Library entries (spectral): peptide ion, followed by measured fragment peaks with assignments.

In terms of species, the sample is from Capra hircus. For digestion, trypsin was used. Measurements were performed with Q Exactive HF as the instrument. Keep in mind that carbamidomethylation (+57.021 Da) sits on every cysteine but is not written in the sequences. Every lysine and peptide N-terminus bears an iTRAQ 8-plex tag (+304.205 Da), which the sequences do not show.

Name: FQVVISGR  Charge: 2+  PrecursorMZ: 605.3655
101.07 10 imm. Q
110.07 73
112.09 9 imm. R-NH3
136.08 14
139.09 11
141.09 15
145.10 18
147.11 18
149.12 6
153.11 7
157.10 7
158.09 16 y1-NH3
159.11 13
163.11 13
175.12 36 y1
200.14 6
201.18 37
203.18 29
205.19 16
215.11 6 y2-NH3
219.19 19
221.19 16
223.20 10
227.43 7
232.14 12 y2
276.13 22
302.14 15 y3-NH3
304.22 6
305.21 16
319.17 10 y3
321.20 12
323.22 10
327.20 7 internal-QVV
328.19 10
362.23 6
375.20 21
415.23 7 y4-NH3
418.29 6
424.28 10 a1
432.26 14 y4
433.27 6
440.28 5
451.31 17
452.28 22 b1
474.27 7
508.34 9
531.32 22 y5
537.30 6
548.37 9
580.34 29 b2
588.36 9
592.82 9
630.39 21 y6
651.41 7 a3
679.40 25 b3
693.42 7
741.42 18 y7-NH3
758.45 31 y7
778.47 12 b4
905.52 100
991.55 9
1063.61 16
1067.63 22
1069.64 8
Certainty: near certain

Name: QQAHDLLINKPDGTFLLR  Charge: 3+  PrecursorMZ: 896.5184
101.07 9 imm. Q
110.07 45 imm. H
136.08 6
139.09 7
141.09 17
141.10 6
143.11 9
145.10 20
147.11 26
149.12 6
157.10 7
158.09 6 y1-NH3
159.10 9
163.11 13
165.12 8
175.12 37 y1
191.11 11
201.18 45
203.18 25
205.19 17
219.19 29
221.20 16
223.20 12
227.18 7 internal-LL
227.42 22
253.09 13 internal-HD
305.21 9 cleaved tag
324.13 9 internal-AHD
371.22 6
385.22 7 b4++
405.27 8 a1
406.74 6
433.27 41 b1
442.73 100 b5++
451.31 8
485.28 10
499.27 37 b6++
533.33 12 a2
541.82 7
548.35 9 y4
555.81 9 b7++
561.33 26 b2
563.22 7
604.37 5 a3
631.31 6 internal-PDGTFL
632.37 31 b3
706.42 85 y6
769.42 9 b4
812.45 6
821.45 6 y7
884.45 27 b5
902.50 6
903.05 8
918.50 66 y8
997.54 14 b6
1110.62 9 b7
1183.68 9
1192.68 13
1246.69 7
1337.76 8 b9
1464.85 9 y10
1500.86 6
1578.93 6
1752.95 6
Certainty: near certain

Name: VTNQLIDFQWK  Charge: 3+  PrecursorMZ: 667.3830
101.07 28 imm. Q
110.07 19
130.07 6
132.08 5
136.08 10
139.09 7
141.09 19
141.11 7
142.10 5
143.10 5
145.10 17
147.11 23
149.12 7
153.11 7
159.09 25 imm. W
163.11 8
170.06 6
175.12 5
199.18 6
201.18 35
203.18 31
205.19 13
211.15 4
216.10 10 internal-TN
219.19 27
221.19 22
223.20 9
226.08 5
227.42 24
229.12 7 internal-ID
235.11 27 internal-DF-CO
243.11 6 internal-NQ
263.10 6 internal-DF
276.13 7 internal-FQ
301.18 10
305.21 25 cleaved tag
310.19 12
318.70 13
327.13 7
344.16 13 internal-TNQ
374.22 25
376.28 11 a1
403.28 8
404.28 78 b1
408.25 5
430.76 5
451.32 68 y1
453.32 16
487.32 16 b2-H2O
505.33 21 b2
619.37 34 b3
636.40 12
637.40 41 y2
719.43 13 a4
730.41 7 b4-NH3
747.43 100 b4
832.52 11 a5
843.48 6 b5-NH3
860.51 42 b5
861.50 12
912.51 6 y4
973.60 5 b6
1027.54 5 y5
1088.62 20 b7
Certainty: near certain

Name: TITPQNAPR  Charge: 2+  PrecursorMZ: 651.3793
101.07 3 imm. Q
112.09 6 imm. R-NH3
136.08 3
140.08 4
141.09 8
145.10 7
147.11 11
149.12 3
158.09 3 y1-NH3
159.10 7
163.11 3
171.36 4
175.12 9 y1
198.12 3
201.18 18
203.18 16
205.19 9
212.14 4
219.19 9
221.19 9
226.12 13
227.41 4
227.44 4
255.15 22 y2-NH3
272.17 16 y2
305.21 6 cleaved tag
340.16 17 internal-PQN
341.69 3 y6++
343.21 7 y3
362.23 12
383.20 4 y7-H2O++
388.25 18
406.26 16 b1
411.20 18 internal-PQNA
440.23 5 y4-NH3
457.25 5 y4
501.33 4 b2-H2O
512.25 8
519.34 14 b2
576.36 3
602.38 10 b3-H2O
620.39 12 b3
642.37 7 precursor-H2O++
665.34 12 y6-NH3
682.36 39 y6
739.38 7
766.39 3 y7-NH3
783.41 22 y7
852.47 4
896.50 28 y8
906.45 4
953.52 18
959.53 4 b6
980.52 3
997.54 100
1030.55 3
1037.54 4
1083.56 6
1137.62 7
1141.64 6
1153.62 8
1155.63 20
1159.63 18
1161.65 4
Certainty: near certain

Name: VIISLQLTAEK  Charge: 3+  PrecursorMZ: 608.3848
101.07 26 imm. Q
102.05 7 imm. E
110.07 11
130.05 7
141.09 18
145.10 17
145.94 7
147.11 23
149.12 9
153.11 9
159.10 8
160.75 7
171.73 7
173.09 9 internal-TA
173.13 9
183.11 8 internal-IS-H2O
197.13 7
201.12 11 internal-IS
201.18 24
203.18 24
219.19 18
221.19 15
223.20 8
227.42 13
242.15 9 internal-LQ
259.18 7
296.20 8
305.21 23 cleaved tag
315.72 8
385.09 6
404.28 100 b1
411.12 6
451.31 43 y1
491.27 17
516.36 6
517.36 79 b2
562.36 10
580.36 21 y2
603.35 9
604.36 21
630.44 33 b3
651.40 21 y3
689.46 7
699.47 46 b4-H2O
717.47 64 b4
718.49 8
752.44 27 y4
812.55 13 b5-H2O
865.52 11 y5
945.52 9
958.62 14 b6
1733.76 9
Certainty: near certain

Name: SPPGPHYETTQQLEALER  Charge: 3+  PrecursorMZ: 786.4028
101.07 10 imm. Q
110.07 48 imm. H
136.08 16 imm. Y
141.09 10
145.10 10
147.11 13
157.10 14
159.10 7
163.11 7
166.06 8
175.12 47 y1
185.09 7
201.18 17
203.18 14
205.19 7
207.12 27 internal-PH-CO
219.19 10
221.19 8
235.12 23 internal-PH
236.15 9
252.13 16 internal-PPG
287.14 7 y2-NH3
305.21 8
314.17 7 internal-LEA
322.19 8
361.20 7
362.23 10
367.20 20
370.71 19
374.23 69
389.19 7 internal-PGPH
392.24 100 b1
416.24 17
425.25 52
430.24 11 b6-H2O++
439.24 67 b6++
458.25 18
471.28 9 b2-H2O
486.25 13 internal-PPGPH
488.28 32 y4
506.78 16
520.77 12 b7++
585.30 18 b8++
617.32 18 y5
621.31 7
625.35 8 b4-H2O
626.81 6 b9-H2O++
643.37 80 b4
730.41 24 y6
740.42 7 b5
750.36 8 b11++
778.35 7
841.45 7 y7-NH3
858.47 19 y7
934.96 8 y16++
969.50 12 y8-NH3
983.49 17 y17++
986.53 19 y8
1087.57 30 y9
1188.62 38 y10
1299.65 8 y11-H2O
1317.66 40 y11
1480.73 38 y12
1617.78 8 y13
Certainty: near certain